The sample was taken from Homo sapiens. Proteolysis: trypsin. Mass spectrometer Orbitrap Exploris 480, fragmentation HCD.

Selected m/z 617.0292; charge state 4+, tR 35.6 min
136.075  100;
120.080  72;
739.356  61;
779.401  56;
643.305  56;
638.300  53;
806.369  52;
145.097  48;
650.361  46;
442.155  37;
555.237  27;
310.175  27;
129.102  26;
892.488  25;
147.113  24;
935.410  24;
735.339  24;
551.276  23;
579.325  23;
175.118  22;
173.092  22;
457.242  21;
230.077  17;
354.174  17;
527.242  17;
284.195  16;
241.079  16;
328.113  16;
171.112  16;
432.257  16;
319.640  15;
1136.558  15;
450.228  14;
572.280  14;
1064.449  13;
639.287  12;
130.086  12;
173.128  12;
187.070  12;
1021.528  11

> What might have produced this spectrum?
TADRQYM[+15.9949]EGFNDELEAFKER, confident, 99%

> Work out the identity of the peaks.
  136.075 Imm-Y
  120.080 Imm-F
  779.401 y6
  145.097 a2
  650.361 y5
  892.488 y7
  735.339 b6
  579.325 y4
  175.118 y1
  173.092 b2
  230.077 int. ND
  432.257 y3
  1136.558 y9
  572.280 b5
  187.070 int. AD
  1021.528 y8
Apparently also in the isolation window: NPDDITQEEYGEFYK [z=3] - y1 147.113, y2 310.175, b4 442.155, y3 457.242, b5 555.237, y5 643.305, y6 806.369, y7 935.410, y8 1064.449